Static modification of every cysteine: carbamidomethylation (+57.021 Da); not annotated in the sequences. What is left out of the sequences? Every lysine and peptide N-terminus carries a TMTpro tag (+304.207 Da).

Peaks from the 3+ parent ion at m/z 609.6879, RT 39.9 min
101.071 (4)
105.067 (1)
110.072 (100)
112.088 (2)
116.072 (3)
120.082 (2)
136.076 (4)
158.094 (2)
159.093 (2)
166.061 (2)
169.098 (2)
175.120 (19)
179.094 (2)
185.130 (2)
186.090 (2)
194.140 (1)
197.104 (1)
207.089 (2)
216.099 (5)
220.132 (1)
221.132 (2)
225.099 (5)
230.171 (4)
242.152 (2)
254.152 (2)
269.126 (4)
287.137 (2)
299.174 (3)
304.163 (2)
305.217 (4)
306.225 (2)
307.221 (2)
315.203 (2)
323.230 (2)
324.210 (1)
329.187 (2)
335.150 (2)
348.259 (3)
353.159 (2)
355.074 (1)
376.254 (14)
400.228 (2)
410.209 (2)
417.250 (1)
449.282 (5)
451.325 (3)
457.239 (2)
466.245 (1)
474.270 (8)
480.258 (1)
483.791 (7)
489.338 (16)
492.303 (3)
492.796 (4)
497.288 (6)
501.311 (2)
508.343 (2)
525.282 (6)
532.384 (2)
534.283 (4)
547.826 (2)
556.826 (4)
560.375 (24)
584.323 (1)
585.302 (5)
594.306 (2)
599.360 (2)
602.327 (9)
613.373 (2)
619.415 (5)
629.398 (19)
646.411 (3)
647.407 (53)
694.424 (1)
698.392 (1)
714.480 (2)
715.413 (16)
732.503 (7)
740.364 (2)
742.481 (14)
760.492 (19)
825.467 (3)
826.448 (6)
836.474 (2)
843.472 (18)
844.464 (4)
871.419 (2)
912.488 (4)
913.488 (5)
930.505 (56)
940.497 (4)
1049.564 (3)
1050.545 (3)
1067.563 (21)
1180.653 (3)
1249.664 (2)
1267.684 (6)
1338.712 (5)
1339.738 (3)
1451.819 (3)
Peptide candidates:
1. ALASIHSQLQGLER, confident
Mods: only the fixed ones; Calculated monoisotopic mass: 1826.0335 Da; Explained intensity: 84%; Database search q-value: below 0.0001; Source protein: Protein tweety homolog 1 (Ttyh1, Q9D3A9); Residues: 321-334; Order taken from the database: none
Matched peaks: Imm-H at 110.072 | y(8) at 930.505 | b(4) at 647.407 | b(3) at 560.375 | y(9) at 1067.563 | b(4)-H2O at 629.398 | y(1) at 175.120 | b(5) at 760.492 | y(7) at 843.472 | y(6) at 715.413 | b(2) at 489.338 | b(1) at 376.254 | b(5)-H2O at 742.481 | y(5) at 602.327 | y(4) at 474.270 | b(7)-H2O++ at 483.791 | a(5) at 732.503 | y(9)-H2O++ at 525.282 | y(11) at 1267.684 | y(7)-NH3 at 826.448 | y(12) at 1338.712 | y(5)-NH3 at 585.302 | internal-HS at 225.099 | internal-SQ at 216.099 | a(4) at 619.415 | b(6)++ at 449.282 | y(9)++ at 534.283 | b(7)++ at 492.796 | Imm-Q at 101.071 | y(8)-H2O at 912.488 | cleaved tag at 305.217 | b(8)++ at 556.826 | y(9)-NH3 at 1050.545 | y(10) at 1180.653 | a(1) at 348.259 | y(7)-H2O at 825.467 | internal-LQG at 299.174 | y(9)-H2O at 1049.564 | y(2)-NH3 at 287.137 | y(1)-NH3 at 158.094 | internal-HSQ-H2O at 335.150 | Imm-R-NH3 at 112.088 | b(8)-H2O++ at 547.826 | y(4)-NH3 at 457.239 | internal-QL at 242.152 | internal-QG at 186.090 | internal-LA at 185.130 | a(3) at 532.384 | y(11)-H2O at 1249.664 | internal-HS-H2O at 207.089 | b(9)++ at 613.373 | y(2) at 304.163 | internal-HSQ at 353.159 | y(3) at 417.250 | internal-HS-CO at 197.104 | y(5)-H2O at 584.323 | y(6)-NH3 at 698.392 | internal-IHSQ at 466.245

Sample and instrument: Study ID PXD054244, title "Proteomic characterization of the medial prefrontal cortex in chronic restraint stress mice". The sample was taken from Mus musculus. Recorded for this sample: material: medial prefrontal cortex. Digest: trypsin. Note that the instrument was Orbitrap Fusion Lumos.